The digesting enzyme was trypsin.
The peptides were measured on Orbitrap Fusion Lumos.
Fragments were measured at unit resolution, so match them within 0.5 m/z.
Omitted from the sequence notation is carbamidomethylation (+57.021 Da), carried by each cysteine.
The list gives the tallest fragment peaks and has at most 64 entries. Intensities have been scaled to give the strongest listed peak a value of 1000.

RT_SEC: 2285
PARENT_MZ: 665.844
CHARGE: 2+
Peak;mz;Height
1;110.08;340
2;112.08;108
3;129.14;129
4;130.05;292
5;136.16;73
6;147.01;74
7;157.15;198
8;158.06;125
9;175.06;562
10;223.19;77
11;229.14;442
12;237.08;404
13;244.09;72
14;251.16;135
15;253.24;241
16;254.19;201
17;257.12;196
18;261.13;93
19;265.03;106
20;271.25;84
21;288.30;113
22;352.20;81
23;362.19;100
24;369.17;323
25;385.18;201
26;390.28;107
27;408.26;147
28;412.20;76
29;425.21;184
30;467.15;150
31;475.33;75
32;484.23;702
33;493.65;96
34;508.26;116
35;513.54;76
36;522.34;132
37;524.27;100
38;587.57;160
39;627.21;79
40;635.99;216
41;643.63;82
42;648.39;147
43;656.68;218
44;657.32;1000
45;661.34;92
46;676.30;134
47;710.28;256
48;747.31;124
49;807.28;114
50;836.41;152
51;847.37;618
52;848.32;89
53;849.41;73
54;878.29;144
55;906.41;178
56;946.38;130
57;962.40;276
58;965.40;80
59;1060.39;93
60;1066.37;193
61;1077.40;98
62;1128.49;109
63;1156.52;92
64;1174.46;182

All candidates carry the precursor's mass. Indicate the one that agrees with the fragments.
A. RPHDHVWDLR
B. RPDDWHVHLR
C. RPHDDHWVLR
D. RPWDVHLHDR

RPDDWHVHLR, candidate B.

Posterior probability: 0.99
Interpreted peaks: y1 175.06; y2 288.30; y3 425.21; y4 524.27; y5 661.34; y6 847.37; y7 962.40; y8 1077.40; y9 1174.46; b3 369.17; b4 484.23; b6 807.28; b7 906.41; b8 2+ 522.34; b9 1156.52; y1-H2O 157.15; y3-NH3 408.26; b2-NH3 237.08; b3-NH3 352.20; b4-NH3 467.15; a1 129.14; a9 1128.49; prec-H2O 2+ 656.68; H immonium 110.08; y6 13C 848.32